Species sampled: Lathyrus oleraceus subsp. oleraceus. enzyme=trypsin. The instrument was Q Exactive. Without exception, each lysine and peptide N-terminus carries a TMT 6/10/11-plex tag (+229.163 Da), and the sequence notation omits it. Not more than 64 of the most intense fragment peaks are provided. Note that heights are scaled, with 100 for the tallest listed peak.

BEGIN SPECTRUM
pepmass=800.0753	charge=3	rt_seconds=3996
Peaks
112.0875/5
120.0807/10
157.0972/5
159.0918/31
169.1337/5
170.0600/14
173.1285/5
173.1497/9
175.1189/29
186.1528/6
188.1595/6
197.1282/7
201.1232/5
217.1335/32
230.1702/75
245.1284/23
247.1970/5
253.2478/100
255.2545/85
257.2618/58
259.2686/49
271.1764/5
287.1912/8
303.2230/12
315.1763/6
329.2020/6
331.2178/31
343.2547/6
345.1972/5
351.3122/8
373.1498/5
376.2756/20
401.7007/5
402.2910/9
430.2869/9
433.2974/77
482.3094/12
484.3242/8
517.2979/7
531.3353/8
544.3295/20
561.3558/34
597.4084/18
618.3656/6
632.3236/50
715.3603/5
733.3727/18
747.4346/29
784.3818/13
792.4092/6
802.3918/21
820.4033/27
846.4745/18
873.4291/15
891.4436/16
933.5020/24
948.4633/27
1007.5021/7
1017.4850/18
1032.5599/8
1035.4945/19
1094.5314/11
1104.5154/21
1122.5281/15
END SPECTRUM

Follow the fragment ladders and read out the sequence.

With a charge of 3+, the precursor at m/z 800.0753 amounts to 2397.204 Da as a neutral molecule.

Reading from the C-terminal end, the y series starts at water plus a proton (19.018):
y1 376.2756: +357.2578 = K(+229.16)
y2 433.2974: +57.0218 = G
y3 561.3558: +128.0584 = Q
y4 747.4346: +186.0788 = W
y(n) 933.5020: +186.0674 = a gap that fits W, or A + D, or E + G (order open)
y(n) 1032.5599: +99.0579 = V
From the final y ion to the whole peptide (MH+): 1365.65 = an unresolved gap

b series, N-terminal residue first, counted from a proton (1.007):
b1 331.2178: +330.2105 = T with the terminal +229.16
b2 517.2979: +186.0801 = W
b3 632.3236: +115.0257 = D
b4 733.3727: +101.0491 = T
b5 820.4033: +87.0306 = S
b6 891.4436: +71.0403 = A
b7 948.4633: +57.0197 = G
b8 1035.4945: +87.0312 = S
b9 1122.5281: +87.0336 = S

b 1122.5281 plus y 1032.5599 differs from the neutral mass plus two protons by 244.13 = a gap that fits F + P, or L/I + M (order open)

The steps fix TWDTSAGSS<gap 244.13>V<gap 186.0674>WQGK, where a mass stands for residues that they leave open.

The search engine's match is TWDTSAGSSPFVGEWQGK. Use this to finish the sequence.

PF weighs 244.121, for the gap of 244.13.
GE weighs 186.064, for the gap of 186.0674.
Peptide mass: 2397.201 Da (calculated).

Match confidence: confident
Marked peaks: {"120.08": "Imm-F", "157.10": "internal-VG", "159.09": "Imm-W", "217.13": "internal-PF-CO", "230.17": "cleaved tag", "245.13": "internal-PF", "303.22": "a1", "331.22": "b1", "373.15": "internal-GEW", "376.28": "y1", "433.30": "y2", "517.30": "b2", "544.33": "y3-NH3", "561.36": "y3", "632.32": "b3", "715.36": "b4-H2O", "733.37": "b4", "747.43": "y4", "792.41": "a5", "802.39": "b5-H2O", "820.40": "b5", "873.43": "b6-H2O", "891.44": "b6", "933.50": "y6", "948.46": "b7", "1007.50": "a8", "1017.49": "b8-H2O", "1032.56": "y7", "1035.49": "b8", "1094.53": "a9", "1104.52": "b9-H2O", "1122.53": "b9"}